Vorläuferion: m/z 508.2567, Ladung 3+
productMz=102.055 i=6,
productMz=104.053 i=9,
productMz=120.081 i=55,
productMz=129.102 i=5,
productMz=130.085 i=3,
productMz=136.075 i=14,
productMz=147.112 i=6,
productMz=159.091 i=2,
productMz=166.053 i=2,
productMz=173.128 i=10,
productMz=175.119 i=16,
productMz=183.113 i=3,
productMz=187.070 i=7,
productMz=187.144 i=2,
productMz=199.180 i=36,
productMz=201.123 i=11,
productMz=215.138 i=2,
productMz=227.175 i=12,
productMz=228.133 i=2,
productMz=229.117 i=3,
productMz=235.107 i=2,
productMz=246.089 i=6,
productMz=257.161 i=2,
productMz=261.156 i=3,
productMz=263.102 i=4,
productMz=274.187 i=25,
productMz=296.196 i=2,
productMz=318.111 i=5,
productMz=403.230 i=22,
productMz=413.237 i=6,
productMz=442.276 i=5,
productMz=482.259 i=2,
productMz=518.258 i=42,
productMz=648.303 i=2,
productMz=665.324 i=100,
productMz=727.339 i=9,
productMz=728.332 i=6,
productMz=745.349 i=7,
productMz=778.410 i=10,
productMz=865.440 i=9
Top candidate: LIGEMNSLFDEVR (99%)
Modifications: none; Formula: C66H107N17O22S; Monoisotopic mass: 1521.7497 Da; Intensity explained: 89%; Bonds covered: 9 of 12; Neutral mass: 1521.748 Da
Fragment assignments:
102.055 immonium E
104.053 immonium M
120.081 immonium F
173.128 internal-SL-CO
175.119 y1
183.113 internal-SL-H2O
187.070 internal-GE
199.180 a2
201.123 internal-SL
227.175 b2
229.117 internal-EV
235.107 internal-FD-CO
246.089 internal-MN
257.161 y2-NH3
263.102 internal-FD
274.187 y2
318.111 internal-GEM
403.230 y3
413.237 b4
518.258 y4
648.303 y5-NH3
665.324 y5
727.339 b7-H2O
728.332 b7-NH3
745.349 b7
778.410 y6
865.440 y7

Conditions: The sample was prepared from Homo sapiens. Sample conditions: material: colorectal tissue, microdissected cells (FFPE); clinical group: adenoma. Cleavage enzyme: trypsin. Note that fragmentation was by HCD.